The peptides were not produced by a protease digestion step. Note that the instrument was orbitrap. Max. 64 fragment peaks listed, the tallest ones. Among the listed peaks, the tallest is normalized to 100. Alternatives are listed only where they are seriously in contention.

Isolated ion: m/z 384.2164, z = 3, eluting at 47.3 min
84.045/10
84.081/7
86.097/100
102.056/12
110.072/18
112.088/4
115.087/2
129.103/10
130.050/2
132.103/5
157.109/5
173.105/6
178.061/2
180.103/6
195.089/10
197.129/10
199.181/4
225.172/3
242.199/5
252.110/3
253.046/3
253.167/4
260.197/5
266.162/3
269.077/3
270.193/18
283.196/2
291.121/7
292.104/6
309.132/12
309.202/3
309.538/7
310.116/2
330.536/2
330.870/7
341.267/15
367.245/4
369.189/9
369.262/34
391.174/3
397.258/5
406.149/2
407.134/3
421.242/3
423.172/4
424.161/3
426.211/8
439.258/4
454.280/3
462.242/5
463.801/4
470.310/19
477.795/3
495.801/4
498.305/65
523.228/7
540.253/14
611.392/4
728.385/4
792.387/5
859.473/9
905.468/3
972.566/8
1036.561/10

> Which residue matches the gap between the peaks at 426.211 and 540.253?
Spacing 114.042 -> asparagine (N), residue mass 114.043.

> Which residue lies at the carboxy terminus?
Valine (V)

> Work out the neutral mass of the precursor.
In daltons, 1149.627, from (m/z − 1.00728) × 3.

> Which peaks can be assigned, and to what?
y(3) 369.189
y(4) 426.211
y(5) 540.253
b(2) 270.193
b(3) 369.262
b(4) 498.305
b(5) 611.392
y(5)-NH3 523.228
b(2)-NH3 253.167
a(2) 242.199
a(3) 341.267
a(4) 470.310
GH internal 195.089
HN internal 252.110
NGH internal 309.132
NGHN internal 423.172
E-H2O immonium 84.045
L/I immonium 86.097
E immonium 102.056
H immonium 110.072
R-NH3 immonium 112.088

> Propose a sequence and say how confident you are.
{"RLVEINGHNV": "99%"}